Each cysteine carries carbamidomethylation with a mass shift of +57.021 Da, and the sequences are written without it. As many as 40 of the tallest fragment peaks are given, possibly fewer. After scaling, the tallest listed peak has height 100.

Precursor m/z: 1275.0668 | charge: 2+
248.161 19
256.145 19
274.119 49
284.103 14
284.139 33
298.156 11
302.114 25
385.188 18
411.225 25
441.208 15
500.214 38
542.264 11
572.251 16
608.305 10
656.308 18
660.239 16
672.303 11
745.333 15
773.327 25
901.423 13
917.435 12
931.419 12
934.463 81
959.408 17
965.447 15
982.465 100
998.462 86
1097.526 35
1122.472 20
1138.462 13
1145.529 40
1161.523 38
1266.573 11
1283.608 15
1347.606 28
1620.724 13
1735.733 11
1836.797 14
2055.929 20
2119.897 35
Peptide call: DWKPWTDCLWYPTQNM[Oxidation]YTK
Est. probability: 0.80
Alternative assignments: DWKPWTDCLW[Oxidation]YPTQNMYTK - 0.20
Observed mass: 2548.119 Da
Peak annotations for the leading candidate: y(2) = 248.161, y(3) = 411.225, y(5) = 672.303, y(8) = 998.462, y(9) = 1161.523, y(10) = 1347.606, y(12) = 1620.724, y(13) = 1735.733, y(14) = 1836.797, b(2) = 302.114, y(5)-CH4SO = 608.305, y(8)-CH4SO = 934.463, y(9)-CH4SO = 1097.526, y(10)-CH4SO = 1283.608, y(16)-CH4SO = 2055.929, b(2)-H2O = 284.103, a(2) = 274.119, int. PW-CO = 256.145, int. PW = 284.139, int. PWT = 385.188, int. PTQN = 441.208, int. PWTD = 500.214, int. PWTDCL = 773.327

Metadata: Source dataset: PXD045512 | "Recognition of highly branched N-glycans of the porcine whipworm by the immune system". Sample origin: Trichuris suis. Peptides were produced with trypsin as the protease. The instrument was Q Exactive.